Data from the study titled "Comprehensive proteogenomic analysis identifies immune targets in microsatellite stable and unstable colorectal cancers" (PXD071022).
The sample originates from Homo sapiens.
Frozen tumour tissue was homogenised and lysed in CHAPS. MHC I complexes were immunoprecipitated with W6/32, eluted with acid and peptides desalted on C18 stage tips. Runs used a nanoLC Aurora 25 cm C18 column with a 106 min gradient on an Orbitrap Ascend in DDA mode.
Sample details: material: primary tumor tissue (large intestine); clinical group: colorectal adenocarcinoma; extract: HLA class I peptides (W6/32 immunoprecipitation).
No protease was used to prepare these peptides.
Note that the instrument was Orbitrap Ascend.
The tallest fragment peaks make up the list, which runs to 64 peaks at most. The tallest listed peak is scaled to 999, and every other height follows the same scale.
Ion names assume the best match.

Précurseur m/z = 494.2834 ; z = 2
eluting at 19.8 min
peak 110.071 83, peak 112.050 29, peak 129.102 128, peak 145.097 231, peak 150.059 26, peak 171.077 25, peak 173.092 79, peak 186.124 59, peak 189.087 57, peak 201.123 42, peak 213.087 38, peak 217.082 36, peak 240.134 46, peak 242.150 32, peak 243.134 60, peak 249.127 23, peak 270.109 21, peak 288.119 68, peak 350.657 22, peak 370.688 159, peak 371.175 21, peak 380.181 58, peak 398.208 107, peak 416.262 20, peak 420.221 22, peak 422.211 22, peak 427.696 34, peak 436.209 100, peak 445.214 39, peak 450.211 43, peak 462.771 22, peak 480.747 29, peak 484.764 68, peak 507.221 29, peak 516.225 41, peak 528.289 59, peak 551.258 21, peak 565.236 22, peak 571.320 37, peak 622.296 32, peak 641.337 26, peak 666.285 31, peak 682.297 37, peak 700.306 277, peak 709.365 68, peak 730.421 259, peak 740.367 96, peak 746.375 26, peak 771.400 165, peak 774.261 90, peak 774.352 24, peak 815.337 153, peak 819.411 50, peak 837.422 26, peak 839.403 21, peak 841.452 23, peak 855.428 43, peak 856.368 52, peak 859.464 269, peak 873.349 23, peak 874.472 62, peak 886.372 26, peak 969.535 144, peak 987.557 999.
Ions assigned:
416.262,y3
730.421,y6
859.464,y7
242.150,y2-H2O
243.134,y2-NH3
841.452,y7-H2O
240.134,b2-H2O
420.221,b7-NH3 2+
987.557,p
Match: KESQVRQL
Confidence: high
Could also be: none found
Mods: none
Calculated mass: 986.5509 Da
Bond coverage: 3 of 7
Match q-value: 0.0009
Source protein: C-Jun-amino-terminal kinase-interacting protein 4 (SPAG9, O60271)
Species: Homo sapiens
Apparently also in the isolation window: TADPSHQTM, charge 2, m/z 494.21; its peaks: y1 150.059, b2 173.092, b3 288.119, y4 516.225, y6 700.306, y7 815.337, y8 886.372